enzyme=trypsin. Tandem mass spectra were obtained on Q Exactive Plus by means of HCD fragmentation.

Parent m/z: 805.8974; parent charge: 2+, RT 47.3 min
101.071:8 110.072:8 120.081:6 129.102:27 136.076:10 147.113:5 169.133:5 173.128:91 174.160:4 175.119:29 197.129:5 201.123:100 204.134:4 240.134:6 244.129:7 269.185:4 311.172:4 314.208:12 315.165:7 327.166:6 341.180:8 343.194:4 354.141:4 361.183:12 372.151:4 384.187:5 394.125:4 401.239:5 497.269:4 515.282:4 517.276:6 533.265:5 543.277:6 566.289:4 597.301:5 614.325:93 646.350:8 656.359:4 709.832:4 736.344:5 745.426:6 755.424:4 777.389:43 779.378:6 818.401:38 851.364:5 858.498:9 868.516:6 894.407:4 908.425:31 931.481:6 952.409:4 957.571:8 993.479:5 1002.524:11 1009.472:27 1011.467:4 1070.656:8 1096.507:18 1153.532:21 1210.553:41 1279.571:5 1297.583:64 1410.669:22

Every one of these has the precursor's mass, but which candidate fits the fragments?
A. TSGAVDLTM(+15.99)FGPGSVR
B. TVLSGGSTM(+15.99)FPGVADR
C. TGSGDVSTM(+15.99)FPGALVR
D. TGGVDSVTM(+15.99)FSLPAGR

Option B, TVLSGGSTM(+15.99)FPGVADR. Matched b and y fragment ions: 2 for A, 15 for B, 1 for C and 2 for D.

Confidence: 95%
Fragment matches: {"y1 +R": 175.119, "y3 +AD": 361.183, "y5 +GV": 517.276, "y6 +P": 614.325, "y8 +M(+15.99)F": 908.425, "y9 +T": 1009.472, "y10 +S": 1096.507, "y11 +G": 1153.532, "y12 +G": 1210.553, "y13 +S": 1297.583, "y14 +L": 1410.669, "b2 +TV": 201.123, "b3 +L": 314.208, "b4 +S": 401.239, "b6 +GG": 515.282, "y6-NH3": 597.301, "y13-H2O": 1279.571, "b6-H2O": 497.269, "a2": 173.128, "LSGG internal": 315.165, "immonium F": 120.081}